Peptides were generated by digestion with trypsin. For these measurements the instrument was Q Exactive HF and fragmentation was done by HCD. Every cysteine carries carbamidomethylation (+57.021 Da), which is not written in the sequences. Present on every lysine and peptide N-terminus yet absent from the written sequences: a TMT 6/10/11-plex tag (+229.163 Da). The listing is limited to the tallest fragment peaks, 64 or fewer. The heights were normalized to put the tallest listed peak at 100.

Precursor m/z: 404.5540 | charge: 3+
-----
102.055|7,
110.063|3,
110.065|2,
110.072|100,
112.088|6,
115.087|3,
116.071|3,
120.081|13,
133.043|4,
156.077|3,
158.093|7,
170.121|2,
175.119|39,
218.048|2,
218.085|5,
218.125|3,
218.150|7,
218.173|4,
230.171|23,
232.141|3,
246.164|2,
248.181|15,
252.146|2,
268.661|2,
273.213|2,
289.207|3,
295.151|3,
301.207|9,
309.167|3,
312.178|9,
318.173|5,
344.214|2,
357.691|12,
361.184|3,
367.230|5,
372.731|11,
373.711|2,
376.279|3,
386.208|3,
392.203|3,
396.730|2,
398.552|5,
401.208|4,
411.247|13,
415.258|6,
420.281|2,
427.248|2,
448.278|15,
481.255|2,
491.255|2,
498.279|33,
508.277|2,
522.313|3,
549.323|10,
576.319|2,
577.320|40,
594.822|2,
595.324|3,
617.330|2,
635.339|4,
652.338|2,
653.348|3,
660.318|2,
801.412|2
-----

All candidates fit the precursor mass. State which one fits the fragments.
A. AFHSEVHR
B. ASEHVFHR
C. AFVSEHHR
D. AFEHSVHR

D fits best.

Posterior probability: 0.99
Peaks accounted for:
- imm(E), 102.055
- imm(H), 110.072
- imm(R-NH3), 112.088
- imm(F), 120.081
- y1-NH3+, 158.093
- y1+, 175.119
- intact tag, 230.171
- a1+, 273.213
- y2-NH3+, 295.151
- b1+, 301.207
- y5-H2O++, 309.167
- y2+, 312.178
- y5++, 318.173
- b4++, 357.691
- b5-H2O++, 392.203
- precursor-H2O+++, 398.552
- b5++, 401.208
- y3+, 411.247
- a2+, 420.281
- b2+, 448.278
- y4-NH3+, 481.255
- y4+, 498.279
- a3+, 549.323
- b3+, 577.320
- y5-H2O+, 617.330
- y5+, 635.339
- b5+, 801.412